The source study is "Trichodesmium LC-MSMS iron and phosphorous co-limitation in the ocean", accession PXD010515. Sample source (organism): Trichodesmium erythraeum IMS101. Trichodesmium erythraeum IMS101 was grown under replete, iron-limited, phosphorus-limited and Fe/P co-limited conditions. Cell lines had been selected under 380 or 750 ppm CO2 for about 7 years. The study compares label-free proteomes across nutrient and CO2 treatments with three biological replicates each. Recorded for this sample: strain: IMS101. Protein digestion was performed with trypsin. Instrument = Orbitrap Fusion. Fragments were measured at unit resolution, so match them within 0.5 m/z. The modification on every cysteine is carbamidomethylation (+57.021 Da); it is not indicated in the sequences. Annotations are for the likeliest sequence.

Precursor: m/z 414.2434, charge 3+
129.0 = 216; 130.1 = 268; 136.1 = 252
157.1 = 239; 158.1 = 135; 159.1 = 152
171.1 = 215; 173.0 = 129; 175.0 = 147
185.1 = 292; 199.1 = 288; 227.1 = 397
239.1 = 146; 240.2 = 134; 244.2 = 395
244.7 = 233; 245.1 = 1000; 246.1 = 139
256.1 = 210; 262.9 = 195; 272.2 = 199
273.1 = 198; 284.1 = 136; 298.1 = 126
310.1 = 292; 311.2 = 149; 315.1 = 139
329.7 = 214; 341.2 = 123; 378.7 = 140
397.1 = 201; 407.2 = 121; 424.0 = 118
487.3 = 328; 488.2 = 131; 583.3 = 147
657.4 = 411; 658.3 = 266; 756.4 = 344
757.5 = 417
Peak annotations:
- y1, 175.0
- y2, 272.2
- y4, 487.3
- y4++, 244.2
- y6, 657.4
- y6++, 329.7
- y7, 756.4
- y7++, 378.7
- y1-H2O, 157.1
- W immonium, 159.1
- y4 isotope, 488.2
ID: NWAIVGLSKPR
Assignment confidence: 0.99
Not ruled out: none
Chemical formula: C57H93N17O14
Precursor mass error: -0.3 ppm
Intensity explained: 29%
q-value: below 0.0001
Protein: Conserved hypothetical protein CHP03032 domain-containing protein (Tery_0317, Q119N2)
Position in protein: 266-276
Order taken from the database: N1-I4, G6-L7, S8-K9